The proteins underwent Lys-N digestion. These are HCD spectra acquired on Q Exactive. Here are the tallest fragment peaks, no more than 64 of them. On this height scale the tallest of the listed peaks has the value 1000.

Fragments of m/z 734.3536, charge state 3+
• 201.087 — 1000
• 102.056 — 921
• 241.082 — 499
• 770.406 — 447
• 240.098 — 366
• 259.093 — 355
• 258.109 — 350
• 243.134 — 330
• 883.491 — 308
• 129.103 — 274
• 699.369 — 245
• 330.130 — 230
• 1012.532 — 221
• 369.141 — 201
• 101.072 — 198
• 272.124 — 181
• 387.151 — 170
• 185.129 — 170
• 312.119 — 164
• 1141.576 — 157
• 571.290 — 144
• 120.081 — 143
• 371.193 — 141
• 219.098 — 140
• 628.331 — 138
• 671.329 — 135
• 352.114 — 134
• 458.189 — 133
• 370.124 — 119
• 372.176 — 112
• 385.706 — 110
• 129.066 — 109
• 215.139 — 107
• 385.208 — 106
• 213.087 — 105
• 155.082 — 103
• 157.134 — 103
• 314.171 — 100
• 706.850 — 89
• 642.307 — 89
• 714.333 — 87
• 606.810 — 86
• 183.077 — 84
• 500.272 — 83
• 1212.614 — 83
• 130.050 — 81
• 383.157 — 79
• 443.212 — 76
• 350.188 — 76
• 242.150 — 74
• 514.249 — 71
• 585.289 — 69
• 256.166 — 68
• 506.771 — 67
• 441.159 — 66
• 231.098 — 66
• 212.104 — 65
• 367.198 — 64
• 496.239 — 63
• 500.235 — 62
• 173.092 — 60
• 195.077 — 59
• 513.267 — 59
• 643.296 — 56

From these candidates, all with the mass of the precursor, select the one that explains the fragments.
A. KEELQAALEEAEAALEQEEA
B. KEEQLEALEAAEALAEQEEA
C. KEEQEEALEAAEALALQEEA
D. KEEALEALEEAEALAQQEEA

A
Matched b and y ion counts: 16 for A, 8 for B, 1 for C and 1 for D.

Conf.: confident, 99%
What each peak is:
  101.072 immonium Q
  102.056 immonium E
  201.087 y2-H2O
  219.098 y2
  256.166 int(AAL)
  272.124 int(AEA)
  314.171 int(ALE)
  330.130 y3-H2O
  350.188 b6²⁺
  369.141 int(EQE-H2O)
  371.193 int(ELQ)
  372.176 int(EEL)
  385.208 int(AALE)
  385.706 b7²⁺
  387.151 int(EQE)
  443.212 int(ALEE)
  458.189 y4-H2O
  500.235 int(EELQ)
  500.272 b4
  506.771 b9²⁺
  571.290 b10²⁺
  606.810 b11²⁺
  628.331 b5
  671.329 b12²⁺
  699.369 b6
  706.850 b13²⁺
  770.406 b7
  883.491 b8
  1012.532 b9
  1141.576 b10
  1212.614 b11